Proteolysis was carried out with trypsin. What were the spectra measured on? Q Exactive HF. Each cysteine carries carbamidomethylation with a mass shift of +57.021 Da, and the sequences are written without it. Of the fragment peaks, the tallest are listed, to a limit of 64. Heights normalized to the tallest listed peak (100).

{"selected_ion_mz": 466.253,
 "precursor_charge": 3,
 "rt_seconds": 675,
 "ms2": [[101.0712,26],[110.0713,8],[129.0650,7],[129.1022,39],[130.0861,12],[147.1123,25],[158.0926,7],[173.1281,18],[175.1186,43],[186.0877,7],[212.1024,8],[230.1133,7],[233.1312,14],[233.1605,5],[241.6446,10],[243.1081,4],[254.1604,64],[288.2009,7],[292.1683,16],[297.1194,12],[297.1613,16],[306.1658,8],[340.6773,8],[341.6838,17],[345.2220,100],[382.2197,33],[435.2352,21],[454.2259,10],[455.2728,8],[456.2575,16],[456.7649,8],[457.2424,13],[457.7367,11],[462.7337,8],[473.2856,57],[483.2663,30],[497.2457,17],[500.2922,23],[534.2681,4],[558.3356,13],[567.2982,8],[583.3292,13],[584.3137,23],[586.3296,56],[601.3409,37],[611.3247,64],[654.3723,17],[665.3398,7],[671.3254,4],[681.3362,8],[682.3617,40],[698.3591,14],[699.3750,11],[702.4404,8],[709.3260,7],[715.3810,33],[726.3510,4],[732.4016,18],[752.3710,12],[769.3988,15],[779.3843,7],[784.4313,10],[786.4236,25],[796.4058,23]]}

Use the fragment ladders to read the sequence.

The precursor, m/z 466.253 with charge state 3+, has neutral mass 1395.737 Da.

In the y series, reading runs from the C-terminus and begins at water plus a proton (19.018):
y1 175.1186: +156.1008 = R
y2 288.2009: +113.0823 = L/I
y3 345.2220: +57.0211 = G
y4 473.2856: +128.0636 = Q
y5 601.3409: +128.0553 = Q
y6 715.3810: +114.0401 = N
y7 786.4236: +71.0426 = A
Last y ion to whole peptide (MH+): 610.32 = a gap, left open

The b-ion series, read from the N-terminus, with a start of 1.007 (one proton):
b2 254.1604: +253.1531 = a gap that may be P + R (this step gives no order)
b3 382.2197: +128.0593 = Q
b4 483.2663: +101.0466 = T
b5 611.3247: +128.0584 = Q
b6 682.3617: +71.0370 = A
b7 796.4058: +114.0441 = N

Result: (253.1531 Da)QTQANQQGLR, incomplete where a mass is shown. Mass does not tell L from I, so L stands for either.

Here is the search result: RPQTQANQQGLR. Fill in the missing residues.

- RP: calculated 253.154, observed 253.1531
Calculated mass 1395.733 Da; observed 1395.737 Da.

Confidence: very strong
Identified fragments: 345.2220: y3, 254.1604: b2, 611.3247: b5, 473.2856: y4, 175.1186: y1, 682.3617: b6, 601.3409: y5, 382.2197: b3, 715.3810: y6, 483.2663: b4, 101.0712: imm(Q), 786.4236: y7, 796.4058: b7, 584.3137: y5-17, 341.6838: b6^2+, 456.2575: y4-17, 297.1613: b5-18^2+, 769.3988: y7-17, 698.3591: y6-17, 233.1312: b4-18^2+, 583.3292: a5, 457.7367: y8^2+, 454.2259: b8-17^2+, 455.2728: y4-18, 212.1024: int QT-18, 306.1658: b5^2+, 462.7337: b8^2+, 779.3843: b7-17, 665.3398: b6-17, 186.0877: int AN, 158.0926: y1-17, 230.1133: int QT, 288.2009: y2, 243.1081: int NQ